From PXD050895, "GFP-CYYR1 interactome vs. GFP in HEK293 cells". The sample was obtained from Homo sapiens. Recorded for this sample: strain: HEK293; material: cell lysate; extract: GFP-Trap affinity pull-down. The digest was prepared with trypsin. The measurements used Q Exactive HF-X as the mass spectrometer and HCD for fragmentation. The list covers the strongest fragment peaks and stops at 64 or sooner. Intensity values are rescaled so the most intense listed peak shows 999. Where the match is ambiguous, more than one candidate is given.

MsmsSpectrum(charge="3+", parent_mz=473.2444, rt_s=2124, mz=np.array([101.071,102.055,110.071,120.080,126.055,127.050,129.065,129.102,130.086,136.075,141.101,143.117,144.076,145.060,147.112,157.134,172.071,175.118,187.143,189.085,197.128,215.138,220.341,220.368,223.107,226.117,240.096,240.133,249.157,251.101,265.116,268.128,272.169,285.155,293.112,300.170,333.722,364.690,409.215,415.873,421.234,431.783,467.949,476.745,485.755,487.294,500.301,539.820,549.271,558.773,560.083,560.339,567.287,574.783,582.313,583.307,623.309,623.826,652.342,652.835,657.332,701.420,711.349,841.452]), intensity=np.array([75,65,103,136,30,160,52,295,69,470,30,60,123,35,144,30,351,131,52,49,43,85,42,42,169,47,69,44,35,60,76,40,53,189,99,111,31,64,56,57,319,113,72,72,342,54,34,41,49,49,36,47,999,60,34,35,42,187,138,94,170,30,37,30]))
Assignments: 175.118 [y1 +R], 272.169 [y2 +P], 300.170 [y5++ +NGR], 364.690 [y6++ +E], 841.452 [y7 +I], 421.234 [y7++], 485.755 [y8++ +E], 567.287 [y9++ +Y], 623.826 [y10++ +L], 652.342 [y11++ +G], 172.071 [b2 +NG], 285.155 [b3 +L], 582.313 [y5-NH3], 711.349 [y6-NH3], 476.745 [y8-H2O++], 558.773 [y9-NH3++], 268.128 [b3-NH3], 144.076 [a2], 265.116 [internal YE-CO], 293.112 [internal YE], 102.055 [immonium E], 136.075 [immonium Y]
Proposed peptide: NGLYEIENGRPR (high, 99%)
Modifications: none
Elemental formula: C60H96N20O20
Monoisotopic mass: 1416.7110 Da
Error: +0.3 ppm
Share of listed intensity explained: 57%
Bonds covered: 9 of 11
From protein: ADP-ribose pyrophosphatase, mitochondrial (NUDT9, Q9BW91)
Residues: 137-148
Organism: Homo sapiens
Neutral mass: 1416.711 Da
Residues the ladder does not order: N8-R10